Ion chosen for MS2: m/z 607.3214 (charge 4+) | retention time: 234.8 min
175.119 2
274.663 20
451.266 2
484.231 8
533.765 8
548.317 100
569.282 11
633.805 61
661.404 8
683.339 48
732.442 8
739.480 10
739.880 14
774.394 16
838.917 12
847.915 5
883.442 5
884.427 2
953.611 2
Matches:
1. TLDRDAASHVAEVLSEALPYIR [firm]
Mods: none
Molecular formula: C106H172N30O35
Monoisotopic mass: 2425.2601 Da
Bonds covered: 11 of 21
Protein: Acetylglutamate kinase (argB, P59300)
Order not fixed by the main ion series: T1-H9, S15-E16, Y20-I21
What each peak is:
175.119 2 y1
274.663 20 y4++
451.266 2 y3
484.231 8 b9++
533.765 8 b10++
548.317 100 y4
569.282 11 b11++
633.805 61 b12++
661.404 8 y5
683.339 48 b13++
732.442 8 y6
739.480 10 n/a
739.880 14 b14++
774.394 16 b15-H2O++
838.917 12 b16-H2O++
847.915 5 b16++
883.442 5 b17++
884.427 2 n/a
953.611 2 n/a

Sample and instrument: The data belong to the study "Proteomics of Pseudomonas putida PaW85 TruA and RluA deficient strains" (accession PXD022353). The biological source of the sample is Pseudomonas putida KT2440. Experimental condition: strain: PaW85 (KT2440 isogenic); material: whole cells; genotype: wild type; medium: M9 glucose + casamino acids; time: mid-log phase. The protease used was trypsin. For these measurements the instrument was LTQ Orbitrap XL.